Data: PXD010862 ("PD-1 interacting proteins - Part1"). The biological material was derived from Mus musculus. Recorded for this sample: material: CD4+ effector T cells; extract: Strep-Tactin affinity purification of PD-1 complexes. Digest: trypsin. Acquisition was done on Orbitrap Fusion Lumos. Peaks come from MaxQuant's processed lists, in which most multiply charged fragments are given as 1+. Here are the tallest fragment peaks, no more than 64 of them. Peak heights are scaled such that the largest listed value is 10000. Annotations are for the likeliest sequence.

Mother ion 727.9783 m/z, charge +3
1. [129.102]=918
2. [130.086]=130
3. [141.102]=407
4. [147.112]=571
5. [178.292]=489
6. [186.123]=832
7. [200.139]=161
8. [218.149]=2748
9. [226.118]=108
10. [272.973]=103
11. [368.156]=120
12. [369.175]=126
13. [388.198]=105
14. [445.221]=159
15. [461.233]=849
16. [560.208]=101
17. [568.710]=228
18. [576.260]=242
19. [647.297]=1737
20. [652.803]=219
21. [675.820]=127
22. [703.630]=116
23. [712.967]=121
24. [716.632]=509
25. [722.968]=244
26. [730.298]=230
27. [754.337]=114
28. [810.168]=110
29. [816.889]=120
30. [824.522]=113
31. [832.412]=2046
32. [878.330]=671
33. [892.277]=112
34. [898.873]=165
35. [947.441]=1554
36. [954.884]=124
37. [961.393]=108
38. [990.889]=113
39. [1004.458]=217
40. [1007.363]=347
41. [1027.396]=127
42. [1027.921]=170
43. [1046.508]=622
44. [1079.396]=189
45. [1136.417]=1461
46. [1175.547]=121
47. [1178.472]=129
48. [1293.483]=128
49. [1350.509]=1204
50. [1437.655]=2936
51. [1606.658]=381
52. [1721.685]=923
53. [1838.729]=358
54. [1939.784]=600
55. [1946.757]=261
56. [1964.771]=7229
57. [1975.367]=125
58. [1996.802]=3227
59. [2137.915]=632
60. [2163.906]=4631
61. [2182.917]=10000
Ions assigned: y1 +K 147.112, y2 +A 218.149, y5 +GAD 461.233, y6 +D 576.260, y7 +A 647.297, y8++ +K 388.198, y9 +G 832.412, y10 +D 947.441, y11 +V 1046.508, y12 +E 1175.547, y13++ +E 652.803, y18 1838.729, y19 +T 1939.784, y20 +G 1996.802, b1 +[+57.0215]-K 186.123, b8 878.330, b9 +E 1007.363, b10 +E 1136.417, b10++ 568.710, b12 +VD 1350.509, b15 +GKA 1606.658, b16 +D 1721.685, b19 +GAD 1964.771, y1-H2O 129.102, y1-NH3 130.086, y2-H2O 200.139, y19-H2O++ 961.393, b2-NH3 226.118, b19-H2O 1946.757
Suggested sequence: [+57.0215]-KGTGDC[+57.0215]SDEEVDGKADGADAK, 0.50 or K[+57.0215]GTGDC[+57.0215]SDEEVDGKADGADAK, 0.20
Too few site-determining ions to place the modification firmly.
Measured neutral mass: 2180.913 Da